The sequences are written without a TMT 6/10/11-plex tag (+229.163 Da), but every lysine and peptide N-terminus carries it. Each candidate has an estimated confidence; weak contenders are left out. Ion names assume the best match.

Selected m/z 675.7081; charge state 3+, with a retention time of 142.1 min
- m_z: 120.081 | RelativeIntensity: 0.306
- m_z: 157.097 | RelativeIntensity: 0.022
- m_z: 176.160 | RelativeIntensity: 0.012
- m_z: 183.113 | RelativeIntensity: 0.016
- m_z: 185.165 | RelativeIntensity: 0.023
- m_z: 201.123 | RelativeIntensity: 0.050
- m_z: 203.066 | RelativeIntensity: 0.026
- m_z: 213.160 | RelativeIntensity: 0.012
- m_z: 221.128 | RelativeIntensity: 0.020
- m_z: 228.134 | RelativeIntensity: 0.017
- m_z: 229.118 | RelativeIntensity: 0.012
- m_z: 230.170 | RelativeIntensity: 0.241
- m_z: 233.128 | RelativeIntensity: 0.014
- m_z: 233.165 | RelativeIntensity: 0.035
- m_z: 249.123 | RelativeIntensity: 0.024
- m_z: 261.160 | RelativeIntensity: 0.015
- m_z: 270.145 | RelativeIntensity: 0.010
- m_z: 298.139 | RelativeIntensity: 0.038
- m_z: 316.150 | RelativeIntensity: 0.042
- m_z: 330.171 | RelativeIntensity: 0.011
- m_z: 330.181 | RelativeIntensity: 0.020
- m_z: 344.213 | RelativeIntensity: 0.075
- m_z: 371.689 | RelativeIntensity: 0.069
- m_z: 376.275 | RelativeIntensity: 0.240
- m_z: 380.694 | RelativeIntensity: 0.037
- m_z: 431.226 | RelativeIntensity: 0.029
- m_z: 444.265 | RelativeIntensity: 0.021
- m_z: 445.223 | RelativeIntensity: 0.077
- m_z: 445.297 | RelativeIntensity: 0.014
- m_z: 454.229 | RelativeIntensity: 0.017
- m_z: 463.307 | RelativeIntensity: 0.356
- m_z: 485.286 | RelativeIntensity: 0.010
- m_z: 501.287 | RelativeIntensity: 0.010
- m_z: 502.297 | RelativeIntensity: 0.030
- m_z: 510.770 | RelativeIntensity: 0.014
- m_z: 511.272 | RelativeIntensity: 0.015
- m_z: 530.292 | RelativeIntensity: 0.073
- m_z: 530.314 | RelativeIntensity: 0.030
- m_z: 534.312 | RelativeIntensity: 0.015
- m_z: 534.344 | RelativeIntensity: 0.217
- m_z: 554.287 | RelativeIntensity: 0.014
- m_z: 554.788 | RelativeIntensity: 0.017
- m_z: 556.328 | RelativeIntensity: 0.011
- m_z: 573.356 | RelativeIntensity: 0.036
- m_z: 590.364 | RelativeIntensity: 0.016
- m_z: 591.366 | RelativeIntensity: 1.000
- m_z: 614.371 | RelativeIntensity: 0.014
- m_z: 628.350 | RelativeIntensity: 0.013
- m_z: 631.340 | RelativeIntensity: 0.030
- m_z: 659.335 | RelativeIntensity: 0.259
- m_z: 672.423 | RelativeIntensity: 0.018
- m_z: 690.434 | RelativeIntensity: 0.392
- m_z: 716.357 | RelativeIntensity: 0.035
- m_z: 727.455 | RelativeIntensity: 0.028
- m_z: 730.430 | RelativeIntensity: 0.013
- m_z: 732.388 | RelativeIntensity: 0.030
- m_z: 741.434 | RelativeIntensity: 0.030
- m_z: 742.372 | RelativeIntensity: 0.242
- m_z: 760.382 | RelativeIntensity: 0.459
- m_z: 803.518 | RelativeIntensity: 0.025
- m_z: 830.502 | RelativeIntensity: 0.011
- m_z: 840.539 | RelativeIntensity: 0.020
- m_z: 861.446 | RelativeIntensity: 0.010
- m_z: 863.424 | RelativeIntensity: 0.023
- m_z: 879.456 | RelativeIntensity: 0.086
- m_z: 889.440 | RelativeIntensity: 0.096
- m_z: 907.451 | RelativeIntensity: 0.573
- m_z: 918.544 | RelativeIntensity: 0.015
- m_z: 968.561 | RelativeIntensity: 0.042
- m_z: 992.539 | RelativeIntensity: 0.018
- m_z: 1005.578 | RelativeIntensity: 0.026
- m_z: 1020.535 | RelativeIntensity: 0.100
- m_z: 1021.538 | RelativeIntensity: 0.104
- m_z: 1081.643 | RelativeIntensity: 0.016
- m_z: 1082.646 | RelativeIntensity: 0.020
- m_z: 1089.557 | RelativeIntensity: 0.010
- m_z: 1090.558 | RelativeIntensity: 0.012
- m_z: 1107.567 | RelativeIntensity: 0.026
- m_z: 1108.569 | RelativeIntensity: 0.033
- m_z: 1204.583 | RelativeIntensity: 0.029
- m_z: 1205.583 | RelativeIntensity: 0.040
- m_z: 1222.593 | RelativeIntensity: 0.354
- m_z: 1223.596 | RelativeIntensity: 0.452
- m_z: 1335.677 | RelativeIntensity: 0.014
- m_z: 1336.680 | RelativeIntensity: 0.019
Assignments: y1 376.275, y2 463.307, y3 534.344, y4 591.366, y5 690.434, y6 803.518, y7 918.544, y8 1005.578, b1 344.213, b2 530.292, b3 659.335, b4 760.382, b5 907.451, b6 1020.535, b7 1107.567, b8 1222.593, b9 1335.677, y2-H2O 445.297, y4-H2O 573.356, y5-H2O 672.423, b4-H2O 742.372, b5-H2O 889.440, b7-H2O 1089.557, b8-H2O 1204.583, a2 502.297, a3 631.340, a4 732.388, a5 879.456, a6 992.539, internal VG 157.097, internal IS-H2O 183.113, internal IV-CO 185.165, internal IS 201.123, internal SD 203.066, internal IV 213.160, internal TF-CO 221.128, internal VGA 228.134, internal DI 229.118, internal FI-CO 233.165, internal TF 249.123, internal FI 261.160, internal ISD-H2O 298.139, internal ISD 316.150, imm F 120.081, intact tag 230.170, b6 13C 1021.538, b7-H2O 13C 1090.558, b7 13C 1108.569, b8-H2O 13C 1205.583, b8 13C 1223.596, b9 13C 1336.680
Proposed peptide: NWETFISDIVGASK
Estimated confidence: 0.99
Modifications: only the fixed ones | Elemental formula: C87[13C]8H147N19[15N]2O27 | Error: +2.0 ppm | Backbone bonds with an ion: 13 of 13 | Taxon: Drosophila melanogaster | Measured neutral mass: 2024.102 Da

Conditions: The material is from Drosophila melanogaster. Thoraces (50 per sample) homogenised in 8 M urea, LysC/trypsin digestion, TMT 10-plex labelling, pooled, basic pH reverse-phase fractionation, acidic pH C18 nanoLC-MS/MS on Orbitrap Fusion, data-dependent HCD. Sample details: run type: fraction series; strain: w1118; material: thorax (skeletal muscle), male; mixed conditions: age 1 week and 8 weeks; fraction: 11. Proteins were digested with trypsin. These are HCD spectra acquired on Orbitrap Fusion.